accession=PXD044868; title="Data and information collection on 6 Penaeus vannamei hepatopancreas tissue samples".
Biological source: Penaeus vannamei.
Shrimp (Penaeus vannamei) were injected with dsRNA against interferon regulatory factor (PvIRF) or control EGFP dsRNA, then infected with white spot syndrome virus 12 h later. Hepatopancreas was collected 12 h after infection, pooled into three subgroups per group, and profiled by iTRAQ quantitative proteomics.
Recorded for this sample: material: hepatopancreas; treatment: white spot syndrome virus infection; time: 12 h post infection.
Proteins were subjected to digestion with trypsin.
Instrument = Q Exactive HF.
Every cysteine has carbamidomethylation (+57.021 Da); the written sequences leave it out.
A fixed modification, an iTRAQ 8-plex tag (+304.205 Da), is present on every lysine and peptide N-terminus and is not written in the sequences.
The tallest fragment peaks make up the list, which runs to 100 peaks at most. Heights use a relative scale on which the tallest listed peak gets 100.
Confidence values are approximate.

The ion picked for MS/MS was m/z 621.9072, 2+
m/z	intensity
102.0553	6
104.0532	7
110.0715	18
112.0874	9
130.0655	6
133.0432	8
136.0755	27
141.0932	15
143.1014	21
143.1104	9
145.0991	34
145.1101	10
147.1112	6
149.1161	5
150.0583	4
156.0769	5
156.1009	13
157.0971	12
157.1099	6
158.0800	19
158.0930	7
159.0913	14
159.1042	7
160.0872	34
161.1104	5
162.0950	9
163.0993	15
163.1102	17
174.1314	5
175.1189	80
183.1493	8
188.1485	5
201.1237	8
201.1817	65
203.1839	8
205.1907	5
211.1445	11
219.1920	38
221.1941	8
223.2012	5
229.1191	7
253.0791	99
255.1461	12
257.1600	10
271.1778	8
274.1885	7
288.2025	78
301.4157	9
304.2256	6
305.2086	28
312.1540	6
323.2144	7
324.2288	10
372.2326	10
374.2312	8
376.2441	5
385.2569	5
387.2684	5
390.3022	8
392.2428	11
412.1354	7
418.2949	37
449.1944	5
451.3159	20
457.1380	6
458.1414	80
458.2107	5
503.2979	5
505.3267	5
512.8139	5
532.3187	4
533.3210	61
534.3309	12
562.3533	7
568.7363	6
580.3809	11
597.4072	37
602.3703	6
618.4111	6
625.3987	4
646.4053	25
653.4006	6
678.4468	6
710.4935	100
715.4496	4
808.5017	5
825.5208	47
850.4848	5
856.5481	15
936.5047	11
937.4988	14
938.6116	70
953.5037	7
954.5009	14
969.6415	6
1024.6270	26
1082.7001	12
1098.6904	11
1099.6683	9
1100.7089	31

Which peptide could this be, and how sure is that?
IDIPLIVR 0.98

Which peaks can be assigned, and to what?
{"112.0874": "imm(R-NH3)", "157.1099": "y1-H2O", "158.0930": "y1-NH3", "175.1189": "y1", "257.1600": "y2-NH3", "274.1885": "y2", "324.2288": "int. IPL", "387.2684": "y3", "390.3022": "a1", "418.2949": "b1", "505.3267": "a2", "533.3210": "b2", "580.3809": "y5-NH3", "597.4072": "y5", "618.4111": "a3", "646.4053": "b3", "710.4935": "y6", "808.5017": "y7-NH3", "825.5208": "y7", "856.5481": "b5", "969.6415": "b6"}